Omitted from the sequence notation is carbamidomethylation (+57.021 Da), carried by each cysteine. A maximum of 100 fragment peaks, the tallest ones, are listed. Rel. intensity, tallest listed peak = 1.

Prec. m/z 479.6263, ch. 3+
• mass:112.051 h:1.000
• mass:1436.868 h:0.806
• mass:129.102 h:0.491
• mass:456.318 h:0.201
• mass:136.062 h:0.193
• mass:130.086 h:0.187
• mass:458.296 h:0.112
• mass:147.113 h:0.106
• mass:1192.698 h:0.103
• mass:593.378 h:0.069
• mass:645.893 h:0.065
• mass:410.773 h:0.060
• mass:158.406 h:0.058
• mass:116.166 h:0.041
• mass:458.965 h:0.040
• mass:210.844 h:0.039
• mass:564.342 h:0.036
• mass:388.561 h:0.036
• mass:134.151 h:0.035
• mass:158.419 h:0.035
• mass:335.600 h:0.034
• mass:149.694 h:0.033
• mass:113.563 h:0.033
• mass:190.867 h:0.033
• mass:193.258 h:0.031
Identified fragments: 147.113 y1, 456.318 y4, 593.378 y5, 410.773 y7²⁺, 645.893 b11²⁺, 129.102 y1-H2O, 130.086 y1-NH3, 458.296 parent-CH4SO³⁺, 1436.868 parent
Peptide: M[Oxidation]KIVEVKHPLVK - very likely
Mods: oxidation on M1
Chemical formula: C66H117N17O16S
Theoretical neutral mass: 1435.8585 Da
Intensity explained: 54%
Bond coverage: 4 of 11
Protein: Uracil phosphoribosyltransferase (upp, P0A8F2)
Protein positions: 1-12
Neutral mass: 1435.857 Da

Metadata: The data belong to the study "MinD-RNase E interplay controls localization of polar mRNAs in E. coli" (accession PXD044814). Sample species: Escherichia coli. Experimental condition: strain: chi1488 (minicell-producing); material: minicells (cell poles); extract: anti-GFP pull-down of MS2-GFP-bound RNA, on-bead tryptic digest. Digestion enzyme: trypsin. The instrument was Q Exactive Plus. Multiply charged fragments may be listed at their singly charged m/z, since the data were charge-deconvoluted.